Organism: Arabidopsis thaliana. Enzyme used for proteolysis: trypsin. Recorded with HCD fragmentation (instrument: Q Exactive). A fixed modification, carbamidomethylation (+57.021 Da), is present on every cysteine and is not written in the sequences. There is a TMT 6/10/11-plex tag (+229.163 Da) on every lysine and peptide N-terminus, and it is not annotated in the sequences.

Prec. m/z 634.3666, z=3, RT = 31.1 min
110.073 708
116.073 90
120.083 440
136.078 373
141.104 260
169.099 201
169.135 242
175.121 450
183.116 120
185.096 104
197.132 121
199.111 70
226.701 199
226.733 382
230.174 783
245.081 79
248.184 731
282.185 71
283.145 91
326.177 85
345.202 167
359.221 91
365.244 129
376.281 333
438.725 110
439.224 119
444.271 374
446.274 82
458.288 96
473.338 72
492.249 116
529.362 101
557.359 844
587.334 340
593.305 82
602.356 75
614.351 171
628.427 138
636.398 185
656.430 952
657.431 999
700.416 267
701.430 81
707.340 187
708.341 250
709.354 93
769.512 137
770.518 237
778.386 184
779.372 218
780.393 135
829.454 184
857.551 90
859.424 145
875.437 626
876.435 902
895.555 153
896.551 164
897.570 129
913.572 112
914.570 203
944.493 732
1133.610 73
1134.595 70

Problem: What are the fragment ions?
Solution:
* 175.121 = y1
* 230.174 = intact tag
* 282.185 = int LPA
* 283.145 = int PAN
* 345.202 = b1
* 444.271 = b2
* 492.249 = y4
* 529.362 = a3
* 557.359 = b3
* 593.305 = y5
* 628.427 = a4
* 656.430 = b4
* 707.340 = y6
* 769.512 = b5
* 778.386 = y7
* 875.437 = y8
* 895.555 = b7-H2O
* 896.551 = b7-H2O 13C
* 897.570 = b7-H2O 13C2
* 913.572 = b7

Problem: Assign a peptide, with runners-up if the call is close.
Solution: DVIVISGLPANTSTER
Confidence in the match: firm, 99%

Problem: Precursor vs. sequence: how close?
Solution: The calculated value is m/z 634.3562, and the resulting error is +16.4 ppm.